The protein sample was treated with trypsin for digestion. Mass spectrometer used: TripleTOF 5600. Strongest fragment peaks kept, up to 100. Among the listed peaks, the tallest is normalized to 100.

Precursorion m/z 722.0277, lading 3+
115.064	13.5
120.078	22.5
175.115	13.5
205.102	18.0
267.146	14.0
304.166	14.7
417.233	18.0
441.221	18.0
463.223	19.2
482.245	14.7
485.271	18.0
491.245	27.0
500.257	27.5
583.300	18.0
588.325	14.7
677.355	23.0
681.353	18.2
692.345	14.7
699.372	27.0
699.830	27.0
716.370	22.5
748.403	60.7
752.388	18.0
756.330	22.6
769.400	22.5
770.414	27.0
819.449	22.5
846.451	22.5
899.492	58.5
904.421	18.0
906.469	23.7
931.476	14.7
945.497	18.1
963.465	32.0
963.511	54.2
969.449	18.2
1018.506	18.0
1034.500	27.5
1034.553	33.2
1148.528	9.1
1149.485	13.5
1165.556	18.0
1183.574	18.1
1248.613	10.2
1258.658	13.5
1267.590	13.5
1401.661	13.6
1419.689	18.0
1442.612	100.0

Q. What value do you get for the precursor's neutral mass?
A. From (m/z − 1.00728) × 3 we get 2163.061 Da.

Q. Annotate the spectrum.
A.
748.403 → y6
899.492 → y9-CH4SO
963.511 → y9
699.372 → b7
770.414 → b8
906.469 → y8
677.355 → y5
819.449 → y7
681.353 → b7-H2O
945.497 → y9-H2O
1183.574 → b12-H2O
583.300 → y11^2
752.388 → b8-H2O
1018.506 → y20^2
1165.556 → y11
304.166 → y2
482.245 → y9^2
1248.613 → y12-H2O
1148.528 → y11-NH3

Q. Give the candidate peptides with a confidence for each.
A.
#1 QVATDLAAQTMAGSAAM(+15.99)LLER	0.99

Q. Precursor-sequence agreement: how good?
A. The calculated m/z comes out at 722.0294, for an error of -2.4 ppm.

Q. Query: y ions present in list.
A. y2, y5, y6, y7, y8, y9, y11 and y20.

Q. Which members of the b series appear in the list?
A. b7 and b8.

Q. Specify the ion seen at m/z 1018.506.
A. The identity of the m/z 1018.506 peak is y20^2: the last 20 residues (VATDLAAQTMAGSAAMLLER), charge 2+.